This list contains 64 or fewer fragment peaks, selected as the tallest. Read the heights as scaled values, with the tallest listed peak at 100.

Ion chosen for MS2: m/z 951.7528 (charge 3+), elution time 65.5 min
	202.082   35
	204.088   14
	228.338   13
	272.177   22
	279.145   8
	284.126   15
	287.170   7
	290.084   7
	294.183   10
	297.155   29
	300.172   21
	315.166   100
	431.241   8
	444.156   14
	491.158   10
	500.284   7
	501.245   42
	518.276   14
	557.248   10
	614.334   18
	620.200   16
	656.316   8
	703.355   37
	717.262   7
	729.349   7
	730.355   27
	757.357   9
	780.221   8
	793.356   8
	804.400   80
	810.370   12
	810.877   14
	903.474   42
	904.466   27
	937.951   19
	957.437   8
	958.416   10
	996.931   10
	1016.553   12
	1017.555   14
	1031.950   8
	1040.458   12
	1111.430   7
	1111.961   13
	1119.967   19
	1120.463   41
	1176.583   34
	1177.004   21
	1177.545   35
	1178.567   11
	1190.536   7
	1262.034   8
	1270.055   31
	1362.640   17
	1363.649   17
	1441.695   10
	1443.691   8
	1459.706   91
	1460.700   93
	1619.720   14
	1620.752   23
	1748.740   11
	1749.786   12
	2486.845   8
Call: NSLWIC[Carbamidomethyl]SN[Deamidated]EEC[Carbamidomethyl]PGEC[Carbamidomethyl]LVTGQSHFK
Chance of being right: 85%
Chemical formula: C120H181N33O42S3 | Calculated mass: 2852.2204 Da | Explained intensity: 75% | Bonds covered: 17 of 23 | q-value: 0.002 | Neutral mass: 2852.237 Da
Ion assignments:
ion	m/z
b2	202.082
int. LW-CO	272.177
int. PGE	284.126
a3	287.170
int. EC[Carbamidomethyl]	290.084
y2	294.183
b3-H2O	297.155
int. LW	300.172
b3	315.166
y3	431.241
int. EC[Carbamidomethyl]PG	444.156
b4	501.245
y4	518.276
b5	614.334
y6	703.355
y13^2	730.355
y7	804.400
y14^2	810.370
y14^2+i	810.877
y8	903.474
b8-H2O	958.416
y17^2	996.931
y9	1016.553
y9+i	1017.555
y18^2	1040.458
y19-NH3^2	1111.961
y19^2	1120.463
y10	1176.583
y20^2	1177.004
y21^2	1270.055
y12	1362.640
y12+i	1363.649
y13-H2O	1441.695
y13	1459.706
y13+i	1460.700
y14	1619.720

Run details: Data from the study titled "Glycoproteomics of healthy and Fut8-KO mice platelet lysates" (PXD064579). The specimen is from Mus musculus. Experimental condition: material: platelet lysate; extract: HILIC glycopeptide enrichment of tryptic peptides. The protease here was trypsin. MS instrument: Orbitrap Exploris 480 | fragmentation: HCD.